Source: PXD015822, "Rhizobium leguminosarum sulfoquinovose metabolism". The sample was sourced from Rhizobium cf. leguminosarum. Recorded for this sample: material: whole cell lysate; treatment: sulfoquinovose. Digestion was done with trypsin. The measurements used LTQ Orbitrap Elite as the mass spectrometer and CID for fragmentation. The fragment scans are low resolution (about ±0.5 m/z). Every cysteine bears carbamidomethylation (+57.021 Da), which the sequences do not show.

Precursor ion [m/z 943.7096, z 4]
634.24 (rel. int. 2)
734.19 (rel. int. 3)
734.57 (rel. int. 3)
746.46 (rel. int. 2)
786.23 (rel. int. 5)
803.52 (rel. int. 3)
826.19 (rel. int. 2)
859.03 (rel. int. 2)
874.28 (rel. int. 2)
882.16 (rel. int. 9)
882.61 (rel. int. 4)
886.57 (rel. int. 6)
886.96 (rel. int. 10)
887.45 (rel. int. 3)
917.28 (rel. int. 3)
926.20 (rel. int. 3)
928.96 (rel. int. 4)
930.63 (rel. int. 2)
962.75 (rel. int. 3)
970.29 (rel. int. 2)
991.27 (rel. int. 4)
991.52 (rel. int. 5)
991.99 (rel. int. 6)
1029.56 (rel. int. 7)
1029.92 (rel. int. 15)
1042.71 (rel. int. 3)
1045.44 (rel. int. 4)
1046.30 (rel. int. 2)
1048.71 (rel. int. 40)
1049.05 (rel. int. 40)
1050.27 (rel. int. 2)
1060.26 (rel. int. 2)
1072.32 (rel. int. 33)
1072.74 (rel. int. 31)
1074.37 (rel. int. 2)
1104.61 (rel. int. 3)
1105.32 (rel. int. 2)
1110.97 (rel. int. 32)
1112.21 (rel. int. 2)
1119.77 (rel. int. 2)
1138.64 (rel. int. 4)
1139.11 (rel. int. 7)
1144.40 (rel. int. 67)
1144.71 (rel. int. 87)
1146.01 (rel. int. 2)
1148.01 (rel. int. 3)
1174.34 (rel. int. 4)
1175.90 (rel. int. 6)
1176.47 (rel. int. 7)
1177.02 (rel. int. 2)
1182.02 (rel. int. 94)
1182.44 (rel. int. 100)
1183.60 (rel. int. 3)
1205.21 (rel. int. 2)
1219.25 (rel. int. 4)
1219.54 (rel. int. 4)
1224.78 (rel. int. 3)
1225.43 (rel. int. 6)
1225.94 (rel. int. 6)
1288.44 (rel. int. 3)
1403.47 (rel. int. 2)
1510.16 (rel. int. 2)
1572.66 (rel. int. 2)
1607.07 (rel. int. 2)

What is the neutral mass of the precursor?
First m/z − 1.00728, then × 4: 3770.809 Da.

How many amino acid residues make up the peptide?
Number of residues: 34.

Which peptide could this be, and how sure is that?
1) VEITDAGDSTYIVGDNVDRIELEDVNDHLIEQGK [0.98]

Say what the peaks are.
y27(3+) (1029.92), y28(3+) (1048.71), y29(3+) (1072.32), y30(3+) (1110.97), y31(3+) (1144.71), y32(3+) (1182.02)

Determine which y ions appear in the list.
y27, y28, y29, y30, y31 and y32.

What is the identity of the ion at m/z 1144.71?
You are looking at y31(3+) at m/z 1144.71, which corresponds to the last 31 residues (TDAGDSTYIVGDNVDRIELEDVNDHLIEQGK), charge 3+.

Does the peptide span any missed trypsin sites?
Uncut after R19; total 1.

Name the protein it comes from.
DNA-directed RNA polymerase subunit beta' (rpoC, A0A179BYT6, Rhizobium leguminosarum), residues 1259 to 1292; the same sequence is also encoded elsewhere (other genes: 1).